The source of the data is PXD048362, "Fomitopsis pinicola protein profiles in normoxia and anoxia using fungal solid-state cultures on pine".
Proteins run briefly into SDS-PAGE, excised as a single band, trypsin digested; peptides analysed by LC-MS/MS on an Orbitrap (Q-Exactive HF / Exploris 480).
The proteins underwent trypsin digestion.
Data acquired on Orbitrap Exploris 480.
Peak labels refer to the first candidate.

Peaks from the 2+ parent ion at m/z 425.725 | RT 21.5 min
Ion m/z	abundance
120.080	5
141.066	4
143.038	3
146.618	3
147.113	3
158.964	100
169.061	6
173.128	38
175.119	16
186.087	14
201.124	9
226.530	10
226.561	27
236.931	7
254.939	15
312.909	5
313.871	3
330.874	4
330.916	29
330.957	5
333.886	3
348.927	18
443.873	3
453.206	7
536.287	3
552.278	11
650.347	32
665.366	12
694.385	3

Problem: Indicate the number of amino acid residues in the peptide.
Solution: 7 amino acid residues.

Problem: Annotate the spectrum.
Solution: 169.061 b2-NH3 | 175.119 y1 | 186.087 b2 | 453.206 y3 | 552.278 y4 | 665.366 y5

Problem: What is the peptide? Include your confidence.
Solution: GQLVYDR 98%

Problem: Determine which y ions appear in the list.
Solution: y1, y3, y4 and y5.

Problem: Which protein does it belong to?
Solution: allantoinase (DAEQUDRAFT_747320, A0A165LRW4, Daedalea quercina), residues 435 to 441.

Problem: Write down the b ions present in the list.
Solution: b2.

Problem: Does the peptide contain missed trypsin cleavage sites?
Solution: Missed sites: 0.